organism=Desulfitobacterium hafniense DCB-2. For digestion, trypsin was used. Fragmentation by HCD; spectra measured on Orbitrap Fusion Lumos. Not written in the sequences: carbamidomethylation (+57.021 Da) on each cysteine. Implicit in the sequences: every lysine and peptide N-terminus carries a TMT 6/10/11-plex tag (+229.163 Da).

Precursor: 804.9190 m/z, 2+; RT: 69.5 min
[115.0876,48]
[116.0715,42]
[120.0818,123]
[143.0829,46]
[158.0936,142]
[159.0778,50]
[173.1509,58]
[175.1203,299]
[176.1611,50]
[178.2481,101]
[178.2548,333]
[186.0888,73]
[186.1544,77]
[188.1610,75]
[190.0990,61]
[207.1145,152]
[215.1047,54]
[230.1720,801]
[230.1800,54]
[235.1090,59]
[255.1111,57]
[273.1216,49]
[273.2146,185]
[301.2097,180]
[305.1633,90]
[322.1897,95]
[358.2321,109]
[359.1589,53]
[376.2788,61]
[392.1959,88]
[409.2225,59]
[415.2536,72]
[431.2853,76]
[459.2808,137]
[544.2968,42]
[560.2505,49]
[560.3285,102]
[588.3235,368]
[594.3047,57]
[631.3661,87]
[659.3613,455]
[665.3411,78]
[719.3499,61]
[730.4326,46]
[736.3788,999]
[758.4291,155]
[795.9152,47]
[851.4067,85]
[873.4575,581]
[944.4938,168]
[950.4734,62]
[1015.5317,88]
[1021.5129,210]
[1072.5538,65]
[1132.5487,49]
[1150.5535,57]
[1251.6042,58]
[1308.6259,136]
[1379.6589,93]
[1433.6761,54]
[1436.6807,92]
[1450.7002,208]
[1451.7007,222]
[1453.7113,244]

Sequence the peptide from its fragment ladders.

The precursor sits at m/z 804.9190 with charge 2+, so the neutral mass is 1607.823 Da.

y series from the C-terminal end, starting value H2O + H+ (19.018):
y1 175.1203: +156.1025 = R
y2 322.1897: +147.0694 = F
y3 409.2225: +87.0328 = S
y5 594.3047: +185.0822 = tentatively A + N, or G + Q, order unknown
y6 665.3411: +71.0364 = A
y7 736.3788: +71.0377 = A
y8 851.4067: +115.0279 = D
y9 950.4734: +99.0667 = V
y10 1021.5129: +71.0395 = A
y11 1150.5535: +129.0406 = E
y12 1251.6042: +101.0507 = T
y13 1308.6259: +57.0217 = G
Step from the last y ion to MH+: 300.20 = A with the terminal +229.16

Stepping through the b ions from the N-terminus, beginning from a proton (1.007):
b1 301.2097: +300.2024 = A with the terminal +229.16
b2 358.2321: +57.0224 = G
b3 459.2808: +101.0487 = T
b4 588.3235: +129.0427 = E
b5 659.3613: +71.0378 = A
b6 758.4291: +99.0678 = V
b7 873.4575: +115.0284 = D
b8 944.4938: +71.0363 = A
b9 1015.5317: +71.0379 = A
b10 1072.5538: +57.0221 = G

From b 1072.5538, y 409.2225 and the neutral mass: 128.06 = Q

Matched to AGTEAVDAAGQSFR, 1607.811 Da calc.

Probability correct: 99%
Marked peaks:
115.0876 AA-CO internal
120.0818 imm F
143.0829 AA internal
158.0936 y1-NH3
159.0778 GT internal
175.1203 y1
186.0888 GQ internal
207.1145 SF-CO internal
215.1047 VD internal
230.1720 cleaved tag
235.1090 SF internal
255.1111 GQS-H2O internal
273.1216 GQS internal
273.2146 a1
301.2097 b1
305.1633 y2-NH3
322.1897 y2
358.2321 b2
359.1589 GTEA internal
392.1959 y3-NH3
409.2225 y3
431.2853 a3
459.2808 b3
560.3285 a4
588.3235 b4
594.3047 y5
631.3661 a5
659.3613 b5
665.3411 y6
719.3499 y7-NH3
730.4326 a6
736.3788 y7
758.4291 b6
795.9152 prec-H2O++
851.4067 y8
873.4575 b7
944.4938 b8
950.4734 y9
1015.5317 b9
1021.5129 y10
1072.5538 b10
1132.5487 y11-H2O
1150.5535 y11
1251.6042 y12
1308.6259 y13